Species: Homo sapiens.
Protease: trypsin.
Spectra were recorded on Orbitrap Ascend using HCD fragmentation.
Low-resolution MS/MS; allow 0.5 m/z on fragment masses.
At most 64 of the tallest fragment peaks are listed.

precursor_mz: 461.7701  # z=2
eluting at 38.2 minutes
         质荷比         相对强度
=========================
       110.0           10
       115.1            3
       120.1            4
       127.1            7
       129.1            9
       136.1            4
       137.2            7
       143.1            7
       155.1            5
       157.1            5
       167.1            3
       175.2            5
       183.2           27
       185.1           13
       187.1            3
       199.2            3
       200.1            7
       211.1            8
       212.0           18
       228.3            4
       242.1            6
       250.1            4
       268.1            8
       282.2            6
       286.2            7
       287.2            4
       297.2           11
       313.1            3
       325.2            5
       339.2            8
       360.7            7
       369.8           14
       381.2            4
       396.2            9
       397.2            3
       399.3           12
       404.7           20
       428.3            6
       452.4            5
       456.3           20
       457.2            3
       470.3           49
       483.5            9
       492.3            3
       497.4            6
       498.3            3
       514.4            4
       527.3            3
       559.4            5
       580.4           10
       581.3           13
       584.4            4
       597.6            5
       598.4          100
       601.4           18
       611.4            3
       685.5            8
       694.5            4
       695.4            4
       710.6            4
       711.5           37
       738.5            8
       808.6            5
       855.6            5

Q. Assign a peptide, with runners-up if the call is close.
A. GGPLQALTR(+10.01) (0.99)

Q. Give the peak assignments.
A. b2 at 115.1, y1 at 185.1, b3 at 212.0, y2-H2O at 268.1, y2 at 286.2, a4 at 297.2, b4 at 325.2, y3-H2O at 381.2, y3 at 399.3, y7²⁺ at 404.7, y4-H2O at 452.4, y4 at 470.3, y5-H2O at 580.4, y5-NH3 at 581.3, y5 at 598.4, y6-NH3 at 694.5, y6 at 711.5, b8 at 738.5, y7 at 808.6